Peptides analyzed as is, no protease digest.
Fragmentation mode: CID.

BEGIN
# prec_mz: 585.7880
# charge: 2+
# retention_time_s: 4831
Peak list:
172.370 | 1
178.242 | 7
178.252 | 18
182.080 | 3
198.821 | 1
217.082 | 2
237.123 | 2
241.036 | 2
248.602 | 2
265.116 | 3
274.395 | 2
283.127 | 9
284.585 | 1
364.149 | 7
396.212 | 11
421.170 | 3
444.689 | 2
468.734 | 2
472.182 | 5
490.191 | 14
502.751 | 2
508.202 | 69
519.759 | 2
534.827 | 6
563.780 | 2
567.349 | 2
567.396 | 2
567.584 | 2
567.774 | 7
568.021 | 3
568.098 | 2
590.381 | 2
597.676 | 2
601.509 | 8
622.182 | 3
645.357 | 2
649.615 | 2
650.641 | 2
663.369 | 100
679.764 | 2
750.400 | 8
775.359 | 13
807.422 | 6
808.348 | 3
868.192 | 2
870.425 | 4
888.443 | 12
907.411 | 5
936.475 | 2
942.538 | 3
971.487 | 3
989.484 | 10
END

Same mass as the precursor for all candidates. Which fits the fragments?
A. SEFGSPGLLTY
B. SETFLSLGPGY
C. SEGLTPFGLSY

The answer is A. Matches (b and y ions) = 13 for A, 3 for B and 3 for C.

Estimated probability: 99%
Interpreted peaks: 182.080 = y1, 217.082 = b2, 265.116 = y2-H2O, 283.127 = y2, 364.149 = b3, 396.212 = y3, 421.170 = b4, 490.191 = b5-H2O, 508.202 = b5, 645.357 = y6-H2O, 663.369 = y6, 750.400 = y7, 775.359 = b8, 807.422 = y8, 870.425 = b9-H2O, 888.443 = b9, 936.475 = y9-H2O, 971.487 = b10-H2O, 989.484 = b10